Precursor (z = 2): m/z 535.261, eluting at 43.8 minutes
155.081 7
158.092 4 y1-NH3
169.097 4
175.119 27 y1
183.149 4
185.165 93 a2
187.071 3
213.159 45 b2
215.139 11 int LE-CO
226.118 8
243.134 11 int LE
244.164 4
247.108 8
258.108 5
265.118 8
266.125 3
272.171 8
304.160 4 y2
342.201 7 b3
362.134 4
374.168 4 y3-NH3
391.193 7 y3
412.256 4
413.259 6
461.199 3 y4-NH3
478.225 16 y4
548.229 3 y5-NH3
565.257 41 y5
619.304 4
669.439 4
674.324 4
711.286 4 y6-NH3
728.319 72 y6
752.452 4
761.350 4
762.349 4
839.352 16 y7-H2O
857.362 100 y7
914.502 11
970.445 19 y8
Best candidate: VLEYSSSER
Confidence: 0.99
Mods: none | Formula: C45H72N12O18 | Intensity explained: 81% | Protein match: Lipoprotein (SPO1331, Q5LTT1) | Residues: 149-157 | Organism: Ruegeria pomeroyi

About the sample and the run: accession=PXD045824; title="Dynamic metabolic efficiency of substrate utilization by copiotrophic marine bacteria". Organisms in this study: Alteromonas macleodii and Ruegeria pomeroyi DSS-3. Recorded for this sample: strain: DSS-3; material: cells; medium: acetate. Peptides were generated by digestion with trypsin. The instrument was Orbitrap Fusion.